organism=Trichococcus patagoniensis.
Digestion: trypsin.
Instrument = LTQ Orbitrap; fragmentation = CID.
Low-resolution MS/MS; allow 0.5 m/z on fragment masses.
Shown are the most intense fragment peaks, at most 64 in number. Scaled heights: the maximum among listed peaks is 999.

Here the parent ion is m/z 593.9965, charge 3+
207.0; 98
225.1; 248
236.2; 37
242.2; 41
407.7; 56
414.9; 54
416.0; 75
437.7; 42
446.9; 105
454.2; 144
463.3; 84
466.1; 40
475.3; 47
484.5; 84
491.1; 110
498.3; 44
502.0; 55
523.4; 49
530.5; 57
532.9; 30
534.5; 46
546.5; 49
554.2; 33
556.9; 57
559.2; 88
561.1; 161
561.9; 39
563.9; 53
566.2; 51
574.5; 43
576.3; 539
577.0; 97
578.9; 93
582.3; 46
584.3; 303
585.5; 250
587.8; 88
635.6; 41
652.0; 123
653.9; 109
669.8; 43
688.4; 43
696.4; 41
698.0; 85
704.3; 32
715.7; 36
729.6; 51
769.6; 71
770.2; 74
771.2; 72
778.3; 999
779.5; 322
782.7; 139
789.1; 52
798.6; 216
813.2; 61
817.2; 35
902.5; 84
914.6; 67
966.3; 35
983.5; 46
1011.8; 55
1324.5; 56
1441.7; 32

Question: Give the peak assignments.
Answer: y7++ at 407.7 | y15++ at 778.3 | b2 +SH at 225.1 | b10 at 966.3 | y5-H2O at 584.3 | b2-H2O at 207.0 | y11++ or y16-H2O+++ at 559.2

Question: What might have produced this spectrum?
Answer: {"SHPLTQSGGTVLEGIRK": "99%"}

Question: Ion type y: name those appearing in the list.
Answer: y7 and y15.